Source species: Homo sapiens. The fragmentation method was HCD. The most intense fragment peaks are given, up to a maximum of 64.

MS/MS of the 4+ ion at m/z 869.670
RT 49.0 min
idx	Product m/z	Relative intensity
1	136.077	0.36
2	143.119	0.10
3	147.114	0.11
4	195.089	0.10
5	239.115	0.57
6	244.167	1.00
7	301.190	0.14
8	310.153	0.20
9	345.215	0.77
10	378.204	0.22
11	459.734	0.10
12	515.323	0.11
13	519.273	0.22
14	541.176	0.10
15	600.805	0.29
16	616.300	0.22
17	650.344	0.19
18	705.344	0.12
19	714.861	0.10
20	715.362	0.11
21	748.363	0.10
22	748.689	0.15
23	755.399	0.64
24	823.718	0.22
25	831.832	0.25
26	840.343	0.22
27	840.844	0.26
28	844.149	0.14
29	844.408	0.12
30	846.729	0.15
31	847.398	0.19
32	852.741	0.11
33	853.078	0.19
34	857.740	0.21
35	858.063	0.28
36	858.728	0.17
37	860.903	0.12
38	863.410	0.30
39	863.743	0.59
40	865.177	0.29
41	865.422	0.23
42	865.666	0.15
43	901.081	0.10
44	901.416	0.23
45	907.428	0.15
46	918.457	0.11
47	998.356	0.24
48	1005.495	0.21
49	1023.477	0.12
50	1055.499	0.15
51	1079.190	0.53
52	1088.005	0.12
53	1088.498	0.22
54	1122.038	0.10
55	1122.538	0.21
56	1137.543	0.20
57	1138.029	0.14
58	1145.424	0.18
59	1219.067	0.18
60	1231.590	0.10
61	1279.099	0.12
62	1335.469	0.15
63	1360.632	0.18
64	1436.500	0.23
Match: KNVQRLYHYVEWRPMDEPESYPDEIGPK, 0.90
Theoretical neutral mass: 3474.6667 Da | Share of listed intensity explained: 37% | Cleavages seen: 13 of 27 | Protein match: Procollagen galactosyltransferase 2 (COLGALT2, Q8IYK4) | Species: Homo sapiens
Peak labels:
| m/z | ion |
|---|---|
| 147.114 | y(1) |
| 244.167 | y(2) |
| 301.190 | y(3) |
| 755.399 | y(7) |
| 378.204 | y(7)(2+) |
| 918.457 | y(8) |
| 459.734 | y(8)(2+) |
| 1005.495 | y(9) |
| 1231.590 | y(11) |
| 616.300 | y(11)(2+) |
| 1360.632 | y(12) |
| 1023.477 | y(17)(2+) |
| 1088.005 | y(18)(2+) |
| 1137.543 | y(19)(2+) |
| 1219.067 | y(20)(2+) |
| 858.728 | y(21)(3+) |
| 1279.099 | y(21)-NH3(2+) |
| 865.177 | precursor-H2O(4+) |
| 865.422 | precursor-NH3(4+) |
| 136.077 | imm Y |
| 865.666 | precursor-NH3(4+) M+1 |
| 1088.498 | y(18)(2+) M+1 |